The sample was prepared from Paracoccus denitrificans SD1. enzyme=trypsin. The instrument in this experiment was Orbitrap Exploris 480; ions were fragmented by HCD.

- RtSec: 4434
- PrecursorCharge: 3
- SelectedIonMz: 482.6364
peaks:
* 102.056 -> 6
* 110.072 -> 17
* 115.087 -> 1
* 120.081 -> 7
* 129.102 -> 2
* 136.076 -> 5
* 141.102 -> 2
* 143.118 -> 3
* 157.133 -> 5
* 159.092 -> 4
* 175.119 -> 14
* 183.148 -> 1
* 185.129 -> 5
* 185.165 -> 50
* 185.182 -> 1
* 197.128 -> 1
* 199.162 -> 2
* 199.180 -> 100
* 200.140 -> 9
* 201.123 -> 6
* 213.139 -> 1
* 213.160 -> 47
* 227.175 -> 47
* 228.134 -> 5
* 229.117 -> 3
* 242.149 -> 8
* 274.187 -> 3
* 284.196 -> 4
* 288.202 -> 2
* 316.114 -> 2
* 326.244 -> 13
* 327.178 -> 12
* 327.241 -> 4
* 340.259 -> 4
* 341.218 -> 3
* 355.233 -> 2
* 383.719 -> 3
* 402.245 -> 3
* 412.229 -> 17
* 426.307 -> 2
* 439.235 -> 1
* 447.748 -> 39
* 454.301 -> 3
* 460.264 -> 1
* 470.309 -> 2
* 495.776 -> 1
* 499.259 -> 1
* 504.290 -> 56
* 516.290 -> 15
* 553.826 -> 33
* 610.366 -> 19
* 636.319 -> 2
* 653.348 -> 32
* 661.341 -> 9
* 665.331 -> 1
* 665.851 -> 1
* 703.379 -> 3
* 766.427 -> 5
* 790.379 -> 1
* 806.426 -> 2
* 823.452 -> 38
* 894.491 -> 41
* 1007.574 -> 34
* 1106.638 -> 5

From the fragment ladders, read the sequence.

The precursor ion at m/z 482.6364 carries charge 3+, so its neutral mass is 1444.887 Da.

From the C-terminus, the y series, with water plus one proton (19.018) as its origin:
y1 175.119: +156.101 = R
y2 288.202: +113.083 = L/I
y3 402.245: +114.043 = N
y4 516.290: +114.045 = N
y5 653.348: +137.058 = H
y6 766.427: +113.079 = L/I
y7 823.452: +57.025 = G
y8 894.491: +71.039 = A
y9 1007.574: +113.083 = L/I
y10 1106.638: +99.064 = V
Final y -> MH+: 339.26 = an open gap

b series, read from the N-terminus, beginning at a proton (1.007):
b2 227.175: +226.168 = a gap consistent with L/I + L/I
b3 340.259: +113.084 = L/I

The steps fix [gap 226.168]LVLAGLHNNLR, where a mass stands for residues that they leave open. L stands for leucine or isoleucine, which have the same mass.

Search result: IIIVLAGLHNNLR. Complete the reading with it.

Gap 226.168 -> II (226.168)
Peptide mass: 1444.888 Da (calculated).

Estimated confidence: 99%
Fragment matches: y1 175.119 | y2 288.202 | y3 402.245 | y4 516.290 | y5 653.348 | y5++ 327.178 | y6 766.427 | y6++ 383.719 | y7 823.452 | y7++ 412.229 | y8 894.491 | y8++ 447.748 | y9 1007.574 | y9++ 504.290 | y10 1106.638 | y10++ 553.826 | y11++ 610.366 | b2 227.175 | b3 340.259 | y4-NH3 499.259 | y5-NH3 636.319 | y7-NH3 806.426 | y8-NH3++ 439.235 | y9-NH3++ 495.776 | a2 199.180 | int LA-CO 157.133 | int LA 185.129 | int IV-CO 185.165 | int NL-CO 200.140 | int IV 213.160 | int NL 228.134 | int LAG 242.149 | int VLA 284.196 | int IIV 326.244 | int VLAG 341.218 | int LAGL 355.233 | H immonium 110.072